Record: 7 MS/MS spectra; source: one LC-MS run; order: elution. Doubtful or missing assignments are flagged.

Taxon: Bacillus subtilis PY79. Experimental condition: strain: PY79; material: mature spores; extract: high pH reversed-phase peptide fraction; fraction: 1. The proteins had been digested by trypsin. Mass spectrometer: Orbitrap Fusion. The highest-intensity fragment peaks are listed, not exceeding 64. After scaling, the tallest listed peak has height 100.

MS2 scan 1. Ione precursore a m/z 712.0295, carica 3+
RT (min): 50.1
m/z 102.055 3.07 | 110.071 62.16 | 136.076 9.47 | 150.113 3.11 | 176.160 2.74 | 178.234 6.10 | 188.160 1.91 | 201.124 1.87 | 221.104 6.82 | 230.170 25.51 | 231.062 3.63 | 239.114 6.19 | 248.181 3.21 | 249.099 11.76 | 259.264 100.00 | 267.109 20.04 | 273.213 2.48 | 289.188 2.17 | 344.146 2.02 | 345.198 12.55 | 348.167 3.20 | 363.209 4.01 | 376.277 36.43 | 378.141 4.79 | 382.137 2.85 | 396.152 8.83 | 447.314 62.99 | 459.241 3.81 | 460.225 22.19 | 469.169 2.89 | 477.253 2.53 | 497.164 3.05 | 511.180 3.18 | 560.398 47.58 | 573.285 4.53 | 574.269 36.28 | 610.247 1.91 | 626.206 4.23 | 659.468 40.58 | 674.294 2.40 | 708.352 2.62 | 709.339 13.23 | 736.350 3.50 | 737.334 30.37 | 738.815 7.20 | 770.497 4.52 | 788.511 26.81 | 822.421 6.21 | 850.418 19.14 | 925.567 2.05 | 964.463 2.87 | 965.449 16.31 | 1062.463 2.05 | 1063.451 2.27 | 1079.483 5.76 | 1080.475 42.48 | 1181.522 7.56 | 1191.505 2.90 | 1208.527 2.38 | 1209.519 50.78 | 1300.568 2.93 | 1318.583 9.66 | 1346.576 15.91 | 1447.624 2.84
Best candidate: [TMT6plex]-DN[Deamidated]NYLDDEHEVIAK[TMT6plex] [medium]; else [TMT6plex]-DNN[Deamidated]YLDDEHEVIAK[TMT6plex] [very low]
Precursor neutral mass: 2133.067 Da
Annotated peaks, taking the likeliest candidate:
* 102.055 = immonium E
* 110.071 = immonium H
* 136.076 = immonium Y
* 230.170 = cleaved tag
* 231.062 = int. DD
* 239.114 = int. EH-28
* 249.099 = int. EH-18
* 267.109 = int. EH
* 344.146 = int. LDD
* 345.198 = b(1)
* 376.277 = y(1)
* 378.141 = int. EHE-18
* 382.137 = int. DEH
* 396.152 = int. EHE
* 447.314 = y(2)
* 460.225 = b(2)
* 497.164 = int. DDEH
* 511.180 = int. DEHE
* 560.398 = y(3)
* 574.269 = b(3)
* 659.468 = y(4)
* 709.339 = a(4)
* 737.334 = b(4)
* 770.497 = y(5)-18
* 788.511 = y(5)
* 822.421 = a(5)
* 850.418 = b(5)
* 925.567 = y(6)
* 965.449 = b(6)
* 1062.463 = b(7)-18
* 1063.451 = b(7)-17
* 1080.475 = b(7)
* 1181.522 = a(8)
* 1191.505 = b(8)-18
* 1209.519 = b(8)
* 1318.583 = a(9)
* 1346.576 = b(9)

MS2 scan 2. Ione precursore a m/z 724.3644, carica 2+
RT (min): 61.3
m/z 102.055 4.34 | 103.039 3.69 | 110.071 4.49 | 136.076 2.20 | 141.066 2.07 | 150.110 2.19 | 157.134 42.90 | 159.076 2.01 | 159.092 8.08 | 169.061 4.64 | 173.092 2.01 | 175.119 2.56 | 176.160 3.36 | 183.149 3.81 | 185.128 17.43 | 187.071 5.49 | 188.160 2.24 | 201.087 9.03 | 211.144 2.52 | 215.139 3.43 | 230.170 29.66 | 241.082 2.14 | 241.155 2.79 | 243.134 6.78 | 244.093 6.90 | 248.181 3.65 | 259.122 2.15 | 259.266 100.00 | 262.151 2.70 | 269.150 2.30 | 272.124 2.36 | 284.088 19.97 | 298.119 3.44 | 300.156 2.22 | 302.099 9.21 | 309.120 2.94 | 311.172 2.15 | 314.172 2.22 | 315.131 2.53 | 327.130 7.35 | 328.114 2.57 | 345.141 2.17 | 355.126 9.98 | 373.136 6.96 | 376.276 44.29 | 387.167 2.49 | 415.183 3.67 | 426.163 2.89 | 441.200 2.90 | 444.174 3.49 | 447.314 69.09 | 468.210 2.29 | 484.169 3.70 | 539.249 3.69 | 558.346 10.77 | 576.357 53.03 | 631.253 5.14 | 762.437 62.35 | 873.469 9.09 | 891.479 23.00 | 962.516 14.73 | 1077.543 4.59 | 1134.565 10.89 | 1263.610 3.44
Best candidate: ALEGDAEWEAK[TMT6plex] [high]
Formula: C61[13C]4H99N14[15N]O22; Calculated monoisotopic mass: 1446.7194 Da; Bond coverage: 9 of 10; Precursor neutral mass: 1446.714 Da; Residues the ladder does not order: A1-L2
Annotated peaks:
* 102.055 = immonium E
* 157.134 = a(2)
* 159.076 = int. EG-28
* 159.092 = immonium W
* 169.061 = int. EG-18
* 173.092 = int. AE-28
* 185.128 = b(2)
* 187.071 = int. EG
* 201.087 = int. AE
* 215.139 = int. LE-28
* 230.170 = cleaved tag
* 243.134 = int. LE
* 244.093 = int. GDA
* 284.088 = int. EGD-18
* 300.156 = int. LEG
* 302.099 = int. EGD
* 314.172 = b(3)
* 373.136 = int. EGDA
* 376.276 = y(1)
* 387.167 = int. AEW
* 415.183 = int. LEGD
* 447.314 = y(2)
* 468.210 = b(5)-18
* 539.249 = b(6)-18
* 558.346 = y(3)-18
* 576.357 = y(3)
* 762.437 = y(4)
* 873.469 = y(5)-18
* 891.479 = y(5)
* 962.516 = y(6)
* 1077.543 = y(7)
* 1134.565 = y(8)
* 1263.610 = y(9)

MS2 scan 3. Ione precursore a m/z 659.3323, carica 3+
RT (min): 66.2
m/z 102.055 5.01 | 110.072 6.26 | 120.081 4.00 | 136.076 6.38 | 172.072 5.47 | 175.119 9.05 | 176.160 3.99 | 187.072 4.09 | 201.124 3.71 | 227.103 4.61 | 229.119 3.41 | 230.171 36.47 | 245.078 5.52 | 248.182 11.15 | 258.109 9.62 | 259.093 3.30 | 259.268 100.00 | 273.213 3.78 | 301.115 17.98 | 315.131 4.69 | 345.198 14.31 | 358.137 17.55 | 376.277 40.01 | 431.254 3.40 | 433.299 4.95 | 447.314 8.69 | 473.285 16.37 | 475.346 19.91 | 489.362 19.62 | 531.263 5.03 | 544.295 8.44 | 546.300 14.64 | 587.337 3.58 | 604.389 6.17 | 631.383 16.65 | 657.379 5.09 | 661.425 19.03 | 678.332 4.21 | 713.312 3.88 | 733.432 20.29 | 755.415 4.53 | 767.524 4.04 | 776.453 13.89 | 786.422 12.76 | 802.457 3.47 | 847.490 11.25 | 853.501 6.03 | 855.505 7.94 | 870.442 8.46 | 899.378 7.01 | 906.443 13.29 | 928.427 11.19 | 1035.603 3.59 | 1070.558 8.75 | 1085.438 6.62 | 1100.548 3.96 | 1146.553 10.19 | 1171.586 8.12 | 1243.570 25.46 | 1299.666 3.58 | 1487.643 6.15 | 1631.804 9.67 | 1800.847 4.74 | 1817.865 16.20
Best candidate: [TMT6plex]-NGEFIDVTNEDLK[TMT6plex] plus an aluminium ion in place of three protons (+23.958 Da), site not determined [very low]
Precursor neutral mass: 1974.975 Da
Annotated peaks:
* 102.055 = immonium E
* 120.081 = immonium F
* 230.171 = cleaved tag
* 376.277 = y(1)
* 489.362 = y(2)
* 604.389 = y(3)
* 733.432 = y(4)
* 1243.570 = b(9)
* 1299.666 = y(9)
* 1487.643 = b(11)

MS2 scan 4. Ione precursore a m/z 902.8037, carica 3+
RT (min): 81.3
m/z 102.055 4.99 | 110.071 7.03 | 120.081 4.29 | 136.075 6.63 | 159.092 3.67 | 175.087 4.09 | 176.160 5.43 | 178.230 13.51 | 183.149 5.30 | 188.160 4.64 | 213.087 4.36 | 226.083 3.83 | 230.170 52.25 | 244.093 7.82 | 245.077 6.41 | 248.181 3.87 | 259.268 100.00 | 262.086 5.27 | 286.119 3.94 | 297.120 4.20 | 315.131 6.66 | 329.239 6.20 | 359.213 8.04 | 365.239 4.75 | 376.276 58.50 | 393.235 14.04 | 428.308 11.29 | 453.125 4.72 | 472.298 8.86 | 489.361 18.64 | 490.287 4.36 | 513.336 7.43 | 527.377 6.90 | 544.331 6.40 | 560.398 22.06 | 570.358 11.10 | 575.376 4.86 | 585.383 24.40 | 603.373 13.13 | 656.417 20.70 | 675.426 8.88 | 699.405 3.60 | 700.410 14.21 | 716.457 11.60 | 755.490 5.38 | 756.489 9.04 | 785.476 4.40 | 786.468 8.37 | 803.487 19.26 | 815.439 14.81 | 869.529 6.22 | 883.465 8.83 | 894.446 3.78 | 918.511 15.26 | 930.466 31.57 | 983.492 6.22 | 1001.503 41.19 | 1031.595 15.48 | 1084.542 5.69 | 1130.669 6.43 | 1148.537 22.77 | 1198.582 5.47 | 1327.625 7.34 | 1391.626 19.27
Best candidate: [TMT6plex]-ELLN[Deamidated]DDAM[Oxidation]NEALVIDQDAIK[TMT6plex] isolated at M+1 [fairly high]
Formula: C110[13C]8H195N25[15N]2O42S; Calculated monoisotopic mass: 2704.3883 Da; Bond coverage: 17 of 19; Precursor neutral mass: 2705.389 Da (M+1 peak); Residues the ladder does not order: N9-E10, A11-L12
Annotated peaks:
* 102.055 = immonium E
* 226.083 = int. NE-18
* 230.170 = cleaved tag
* 244.093 = int. NE
* 262.086 = int. M[Oxidation]N
* 297.120 = int. NEA-18
* 315.131 = int. NEA
* 359.213 = b(1)
* 376.276 = y(1)
* 472.298 = b(2)
* 489.361 = y(2)
* 560.398 = y(3)
* 585.383 = b(3)
* 675.426 = y(4)
* 700.410 = b(4)
* 785.476 = y(5)-18
* 803.487 = y(5)
* 815.439 = b(5)
* 918.511 = y(6)
* 930.466 = b(6)
* 983.492 = b(7)-18
* 1001.503 = b(7)
* 1031.595 = y(7)
* 1084.542 = b(8)-64
* 1130.669 = y(8)
* 1148.537 = b(8)
* 1198.582 = b(9)-64
* 1327.625 = b(10)-64
* 1391.626 = b(10)

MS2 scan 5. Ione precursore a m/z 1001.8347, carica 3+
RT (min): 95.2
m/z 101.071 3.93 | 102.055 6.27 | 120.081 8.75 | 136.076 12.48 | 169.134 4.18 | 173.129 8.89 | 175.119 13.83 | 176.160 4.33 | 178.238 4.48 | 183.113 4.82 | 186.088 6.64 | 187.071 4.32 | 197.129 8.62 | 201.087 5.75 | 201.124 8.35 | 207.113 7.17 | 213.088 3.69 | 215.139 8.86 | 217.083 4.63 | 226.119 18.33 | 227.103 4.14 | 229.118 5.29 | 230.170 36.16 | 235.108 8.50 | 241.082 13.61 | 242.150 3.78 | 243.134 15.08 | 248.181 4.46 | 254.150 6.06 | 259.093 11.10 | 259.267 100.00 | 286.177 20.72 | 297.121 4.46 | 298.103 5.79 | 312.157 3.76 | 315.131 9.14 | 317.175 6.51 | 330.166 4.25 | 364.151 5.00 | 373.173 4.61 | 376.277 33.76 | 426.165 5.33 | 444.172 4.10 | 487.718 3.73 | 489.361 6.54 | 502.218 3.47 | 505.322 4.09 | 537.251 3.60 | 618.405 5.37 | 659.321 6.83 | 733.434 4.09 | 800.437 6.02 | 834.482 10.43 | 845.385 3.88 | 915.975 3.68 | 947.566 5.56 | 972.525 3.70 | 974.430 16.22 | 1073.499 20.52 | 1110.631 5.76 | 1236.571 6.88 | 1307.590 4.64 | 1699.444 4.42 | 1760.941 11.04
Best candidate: [TMT6plex]-AN[Deamidated]ENGEEVYAELASQGYITDEIK[TMT6plex] isolated at M+1 [fairly high]
Formula: C125[13C]8H206N28[15N]2O48; Calculated monoisotopic mass: 3001.4810 Da; Bond coverage: 13 of 22; Precursor neutral mass: 3002.482 Da (M+1 peak); Residues the ladder does not order: A1-N4, G5-E6, E11-G16
Annotated peaks:
* 101.071 = immonium Q
* 102.055 = immonium E
* 136.076 = immonium Y
* 230.170 = cleaved tag
* 312.157 = int. ITD-18
* 330.166 = int. ITD
* 364.151 = int. YAE
* 376.277 = y(1)
* 489.361 = y(2)
* 618.405 = y(3)
* 659.321 = b(4)
* 733.434 = y(4)
* 834.482 = y(5)
* 845.385 = b(6)
* 947.566 = y(6)
* 974.430 = b(7)
* 1073.499 = b(8)
* 1110.631 = y(7)
* 1236.571 = b(9)
* 1307.590 = b(10)

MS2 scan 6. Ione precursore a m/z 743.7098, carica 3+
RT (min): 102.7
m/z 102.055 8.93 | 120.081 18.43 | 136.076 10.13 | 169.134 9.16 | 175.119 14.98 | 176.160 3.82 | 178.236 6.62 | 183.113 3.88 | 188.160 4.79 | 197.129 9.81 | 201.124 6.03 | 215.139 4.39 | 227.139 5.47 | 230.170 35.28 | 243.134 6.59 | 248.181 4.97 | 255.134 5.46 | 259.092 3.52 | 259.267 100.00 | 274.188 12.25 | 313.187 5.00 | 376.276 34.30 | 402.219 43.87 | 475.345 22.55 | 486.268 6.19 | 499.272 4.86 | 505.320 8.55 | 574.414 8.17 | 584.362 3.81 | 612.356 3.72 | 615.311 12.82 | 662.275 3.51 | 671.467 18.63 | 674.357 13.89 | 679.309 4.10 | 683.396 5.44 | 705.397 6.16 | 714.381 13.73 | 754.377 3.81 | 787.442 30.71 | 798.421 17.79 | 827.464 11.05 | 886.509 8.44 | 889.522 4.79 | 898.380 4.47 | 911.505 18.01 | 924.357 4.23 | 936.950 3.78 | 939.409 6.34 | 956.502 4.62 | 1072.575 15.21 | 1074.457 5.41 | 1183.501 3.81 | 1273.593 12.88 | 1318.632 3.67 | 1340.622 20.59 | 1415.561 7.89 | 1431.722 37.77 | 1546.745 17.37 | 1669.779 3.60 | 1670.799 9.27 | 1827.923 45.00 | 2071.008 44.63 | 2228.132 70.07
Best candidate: no peptide assigned
Precursor neutral mass: 2228.108 Da

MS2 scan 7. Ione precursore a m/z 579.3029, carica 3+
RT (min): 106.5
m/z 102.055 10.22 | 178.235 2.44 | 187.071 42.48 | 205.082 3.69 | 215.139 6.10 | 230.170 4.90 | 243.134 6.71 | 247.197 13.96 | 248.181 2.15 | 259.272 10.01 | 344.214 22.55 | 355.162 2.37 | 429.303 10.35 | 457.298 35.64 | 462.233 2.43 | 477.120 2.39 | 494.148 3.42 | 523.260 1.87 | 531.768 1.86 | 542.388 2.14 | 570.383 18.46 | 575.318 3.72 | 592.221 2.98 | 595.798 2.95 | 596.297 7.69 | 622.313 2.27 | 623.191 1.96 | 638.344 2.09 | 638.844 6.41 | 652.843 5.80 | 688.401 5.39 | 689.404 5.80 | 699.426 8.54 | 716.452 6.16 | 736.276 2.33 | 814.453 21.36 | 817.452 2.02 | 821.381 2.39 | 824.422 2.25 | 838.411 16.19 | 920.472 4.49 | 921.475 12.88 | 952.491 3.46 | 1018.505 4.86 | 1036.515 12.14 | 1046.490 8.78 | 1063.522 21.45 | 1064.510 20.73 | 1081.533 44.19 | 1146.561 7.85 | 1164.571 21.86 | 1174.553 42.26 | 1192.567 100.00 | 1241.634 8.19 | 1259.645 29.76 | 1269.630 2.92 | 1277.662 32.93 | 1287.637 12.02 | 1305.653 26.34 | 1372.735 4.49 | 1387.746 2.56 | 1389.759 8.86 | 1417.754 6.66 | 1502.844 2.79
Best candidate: [TMT6plex]-NLLEDPEQLLLEG with an aluminium ion in place of three protons (+23.958 Da) (unlocalised) [fairly high]
Precursor neutral mass: 1734.887 Da
Annotated peaks:
* 102.055 = immonium E
* 187.071 = y(2)-18
* 205.082 = y(2)
* 215.139 = int. LE-28
* 230.170 = cleaved tag
* 243.134 = int. LE
* 344.214 = b(1)
* 355.162 = int. PEQ
* 429.303 = a(2)
* 457.298 = b(2)
* 494.148 = int. D[Cation:Al]PEQ
* 542.388 = a(3)
* 570.383 = b(3)
* 699.426 = b(4)
* 821.381 = b(5)-17
* 838.411 = b(5)
* 1036.515 = a(7)
* 1046.490 = b(7)-18
* 1064.510 = b(7)
* 1164.571 = a(8)
* 1174.553 = b(8)-18
* 1192.567 = b(8)
* 1277.662 = a(9)
* 1287.637 = b(9)-18
* 1305.653 = b(9)